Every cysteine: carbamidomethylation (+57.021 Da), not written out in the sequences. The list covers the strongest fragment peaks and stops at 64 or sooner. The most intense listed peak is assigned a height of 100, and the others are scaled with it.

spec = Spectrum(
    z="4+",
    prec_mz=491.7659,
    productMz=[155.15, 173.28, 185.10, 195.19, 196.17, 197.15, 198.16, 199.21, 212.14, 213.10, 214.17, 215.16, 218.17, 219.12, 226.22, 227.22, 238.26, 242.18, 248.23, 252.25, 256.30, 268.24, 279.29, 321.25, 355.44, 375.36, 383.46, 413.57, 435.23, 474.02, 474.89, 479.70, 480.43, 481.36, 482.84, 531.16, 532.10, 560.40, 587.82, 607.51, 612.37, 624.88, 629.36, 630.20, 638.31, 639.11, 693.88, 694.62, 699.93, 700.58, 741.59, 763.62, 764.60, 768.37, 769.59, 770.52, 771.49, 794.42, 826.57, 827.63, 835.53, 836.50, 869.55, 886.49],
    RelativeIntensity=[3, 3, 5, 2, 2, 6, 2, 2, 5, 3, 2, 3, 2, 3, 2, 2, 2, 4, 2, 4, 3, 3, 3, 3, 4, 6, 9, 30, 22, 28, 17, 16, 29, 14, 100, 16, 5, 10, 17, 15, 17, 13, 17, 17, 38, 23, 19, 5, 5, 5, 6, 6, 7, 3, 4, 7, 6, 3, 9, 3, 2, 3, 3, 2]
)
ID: none found
Precursor neutral mass: 1963.034 Da

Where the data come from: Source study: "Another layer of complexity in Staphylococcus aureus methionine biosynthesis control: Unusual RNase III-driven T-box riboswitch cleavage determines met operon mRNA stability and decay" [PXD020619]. Derived from Staphylococcus aureus subsp. aureus str. Newman. Experimental condition: strain: Newman; material: cells; medium: chemically defined medium without methionine; treatment: methionine addition after methionine deprivation; dose: 10 mM methionine. Enzyme: trypsin. Fragment tolerance: 0.5 m/z.